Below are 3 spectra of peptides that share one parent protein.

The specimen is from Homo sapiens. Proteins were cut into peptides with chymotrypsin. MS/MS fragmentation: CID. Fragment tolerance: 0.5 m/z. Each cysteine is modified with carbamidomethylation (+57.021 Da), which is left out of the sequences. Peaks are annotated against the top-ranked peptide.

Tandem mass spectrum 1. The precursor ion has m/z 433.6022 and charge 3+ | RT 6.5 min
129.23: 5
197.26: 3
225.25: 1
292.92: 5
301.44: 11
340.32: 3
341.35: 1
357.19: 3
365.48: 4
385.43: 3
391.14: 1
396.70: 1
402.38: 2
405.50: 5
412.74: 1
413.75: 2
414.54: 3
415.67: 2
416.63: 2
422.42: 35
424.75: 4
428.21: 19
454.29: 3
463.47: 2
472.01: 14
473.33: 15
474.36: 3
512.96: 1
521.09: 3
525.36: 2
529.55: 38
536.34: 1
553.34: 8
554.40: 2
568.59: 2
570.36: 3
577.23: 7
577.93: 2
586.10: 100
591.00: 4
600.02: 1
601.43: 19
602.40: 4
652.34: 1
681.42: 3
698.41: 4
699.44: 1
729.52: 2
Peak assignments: 473.33 -> y_4 | 601.43 -> y_5 +K | 301.44 -> y_5(2+) | 729.52 -> y_6 +K | 365.48 -> y_6(2+) | 472.01 -> y_8(2+) +NV | 529.55 -> y_9(2+) +D | 586.10 -> y_10(2+) +I | 357.19 -> b_3 +KID | 570.36 -> b_5 +NV | 698.41 -> b_6 +K | 413.75 -> b_7(2+) +K | 340.32 -> b_3-NH3 | 454.29 -> b_4-NH3 | 474.36 -> y_4 M+1 | 602.40 -> y_5 M+1 | 699.44 -> b_6 M+1
ID: KIDNVKKARVQ, probability 99%

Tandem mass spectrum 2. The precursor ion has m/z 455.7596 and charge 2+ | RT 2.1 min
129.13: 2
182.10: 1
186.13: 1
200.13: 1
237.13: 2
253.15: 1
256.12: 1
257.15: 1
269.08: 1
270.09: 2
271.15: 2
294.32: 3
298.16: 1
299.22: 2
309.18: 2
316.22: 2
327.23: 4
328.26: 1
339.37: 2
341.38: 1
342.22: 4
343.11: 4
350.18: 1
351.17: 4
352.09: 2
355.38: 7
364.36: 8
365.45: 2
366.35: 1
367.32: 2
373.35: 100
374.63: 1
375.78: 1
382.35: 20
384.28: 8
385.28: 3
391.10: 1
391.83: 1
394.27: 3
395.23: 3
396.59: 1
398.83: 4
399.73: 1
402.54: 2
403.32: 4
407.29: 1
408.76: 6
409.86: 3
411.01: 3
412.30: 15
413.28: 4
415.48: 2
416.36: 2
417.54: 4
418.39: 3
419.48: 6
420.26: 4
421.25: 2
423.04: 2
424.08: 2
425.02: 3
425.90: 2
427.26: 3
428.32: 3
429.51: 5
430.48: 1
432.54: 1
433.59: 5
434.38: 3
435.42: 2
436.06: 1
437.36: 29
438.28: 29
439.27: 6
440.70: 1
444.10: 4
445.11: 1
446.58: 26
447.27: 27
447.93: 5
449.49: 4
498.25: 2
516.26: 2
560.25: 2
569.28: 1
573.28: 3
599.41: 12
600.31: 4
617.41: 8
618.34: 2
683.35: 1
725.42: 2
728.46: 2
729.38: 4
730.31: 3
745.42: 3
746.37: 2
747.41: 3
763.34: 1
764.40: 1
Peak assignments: 294.32 -> y_2 +KF | 342.22 -> b_3 +GKR | 516.26 -> b_5 +SS | 617.41 -> b_6 +T | 745.42 -> b_7 +K | 373.35 -> b_7(2+) | 412.30 -> b_4-NH3 | 599.41 -> b_6-H2O | 446.58 -> p-H2O(2+) | 413.28 -> b_4-NH3 M+1 | 618.34 -> b_6 M+1 | 746.37 -> b_7 M+1
ID: GKRSSTKF, probability 99%

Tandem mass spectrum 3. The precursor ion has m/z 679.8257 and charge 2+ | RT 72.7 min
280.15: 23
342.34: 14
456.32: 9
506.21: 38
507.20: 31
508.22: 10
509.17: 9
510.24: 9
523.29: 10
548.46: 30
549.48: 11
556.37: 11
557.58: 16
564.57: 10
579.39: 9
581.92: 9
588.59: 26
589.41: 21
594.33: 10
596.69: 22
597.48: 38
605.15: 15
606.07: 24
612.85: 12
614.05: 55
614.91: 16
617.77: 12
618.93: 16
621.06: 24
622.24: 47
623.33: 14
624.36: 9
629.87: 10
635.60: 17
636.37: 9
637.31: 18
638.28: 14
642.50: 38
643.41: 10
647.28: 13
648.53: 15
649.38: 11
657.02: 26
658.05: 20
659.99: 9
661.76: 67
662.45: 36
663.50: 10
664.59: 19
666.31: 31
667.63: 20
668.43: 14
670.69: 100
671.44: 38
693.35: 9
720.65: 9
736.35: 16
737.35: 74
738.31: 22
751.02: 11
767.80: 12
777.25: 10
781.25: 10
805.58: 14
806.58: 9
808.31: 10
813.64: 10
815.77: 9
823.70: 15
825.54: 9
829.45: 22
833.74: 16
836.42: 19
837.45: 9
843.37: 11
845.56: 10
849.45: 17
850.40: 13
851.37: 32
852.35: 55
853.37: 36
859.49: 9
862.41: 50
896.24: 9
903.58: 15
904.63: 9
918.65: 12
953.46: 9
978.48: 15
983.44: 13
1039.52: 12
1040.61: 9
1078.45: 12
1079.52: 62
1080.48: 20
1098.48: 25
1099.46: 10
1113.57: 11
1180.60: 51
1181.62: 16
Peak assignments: 280.15 -> y_2 +TC | 666.31 -> y_5 +RET | 737.35 -> y_6 +A | 836.42 -> y_7 +V | 983.44 -> y_8 +F | 1098.48 -> y_9 +D | 523.29 -> b_4 | 622.24 -> b_5 +V | 693.35 -> b_6 +A | 849.45 -> b_7 +R | 978.48 -> b_8 +E | 1079.52 -> b_9 +T | 1180.60 -> b_10 +T | 670.69 -> p-H2O(2+) | 623.33 -> b_5 M+1 | 738.31 -> y_6 M+1 | 837.45 -> y_7 M+1 | 1099.46 -> y_9 M+1 | 1181.62 -> b_10 M+1
ID: FIDFVARETTC, probability 99%

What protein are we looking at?
Kininogen-1 (KNG1, P01042).

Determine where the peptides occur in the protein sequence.
GKRSSTKF (112-119), KIDNVKKARVQ (300-310), FIDFVARETTC (318-328).

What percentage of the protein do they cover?
Of 644 residues, they cover 30 (5%).